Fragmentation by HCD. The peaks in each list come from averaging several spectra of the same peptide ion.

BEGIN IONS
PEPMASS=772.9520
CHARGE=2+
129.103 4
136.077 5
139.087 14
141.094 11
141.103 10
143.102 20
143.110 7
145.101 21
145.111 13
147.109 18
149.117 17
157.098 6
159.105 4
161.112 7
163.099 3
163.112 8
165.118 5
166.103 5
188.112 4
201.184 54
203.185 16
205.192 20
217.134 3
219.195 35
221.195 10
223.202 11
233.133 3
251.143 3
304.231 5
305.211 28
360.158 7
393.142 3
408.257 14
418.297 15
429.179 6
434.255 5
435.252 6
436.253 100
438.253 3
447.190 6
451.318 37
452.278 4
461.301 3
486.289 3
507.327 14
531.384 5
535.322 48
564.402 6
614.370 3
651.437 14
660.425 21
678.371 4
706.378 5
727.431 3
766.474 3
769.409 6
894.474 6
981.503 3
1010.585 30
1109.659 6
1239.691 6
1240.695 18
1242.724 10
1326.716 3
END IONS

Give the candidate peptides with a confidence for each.
  (itraq8)-MVPFDSIK(itraq8) (confident, 99%)

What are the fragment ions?
305.21: tag ion
360.16: int PFD
408.26: a1
436.25: b1
447.19: int PFDS
451.32: y1
507.33: a2
535.32: b2
564.40: y2
614.37: b3-H2O
651.44: y3
766.47: y4
894.47: b5
981.50: b6
1010.59: y6
1109.66: y7

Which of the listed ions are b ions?
b1, b2, b5 and b6.

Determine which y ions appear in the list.
y1, y2, y3, y4, y6 and y7.

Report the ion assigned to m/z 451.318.
The annotation at m/z 451.318 is y1, which stands for the last residue (K), charge 1+.

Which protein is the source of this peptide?
Protein YdgH (ydgH, P76177), residues 259 to 266.